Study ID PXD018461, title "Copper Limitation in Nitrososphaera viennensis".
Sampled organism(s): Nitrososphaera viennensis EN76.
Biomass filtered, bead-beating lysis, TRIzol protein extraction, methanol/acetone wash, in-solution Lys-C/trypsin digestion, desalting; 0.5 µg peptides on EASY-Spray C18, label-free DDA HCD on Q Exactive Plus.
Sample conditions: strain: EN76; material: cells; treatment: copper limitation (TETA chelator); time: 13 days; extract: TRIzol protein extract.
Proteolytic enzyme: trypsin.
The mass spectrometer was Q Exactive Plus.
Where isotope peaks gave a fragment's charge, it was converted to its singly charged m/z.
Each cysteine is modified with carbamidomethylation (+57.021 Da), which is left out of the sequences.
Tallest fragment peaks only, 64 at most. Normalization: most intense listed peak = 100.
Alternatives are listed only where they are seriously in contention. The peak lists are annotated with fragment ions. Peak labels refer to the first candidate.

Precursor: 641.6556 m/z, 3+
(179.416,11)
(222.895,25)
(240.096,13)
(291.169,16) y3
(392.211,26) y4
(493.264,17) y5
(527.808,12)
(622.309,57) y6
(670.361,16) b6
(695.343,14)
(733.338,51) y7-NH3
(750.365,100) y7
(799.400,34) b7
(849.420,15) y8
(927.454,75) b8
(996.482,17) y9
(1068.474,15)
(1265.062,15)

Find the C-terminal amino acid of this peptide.
Lysine, symbol K.

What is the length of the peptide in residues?
17 residues in total.

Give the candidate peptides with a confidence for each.
1. IPQMTVEQFVQETTGSK | 0.99

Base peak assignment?
The signal at m/z 750.365 is annotated y7: the last 7 residues (QETTGSK), charge 1+.

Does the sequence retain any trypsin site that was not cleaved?
No site was missed.

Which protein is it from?
30S ribosomal protein S3ae (rps3ae, A0A060HH27), residues 157 to 173.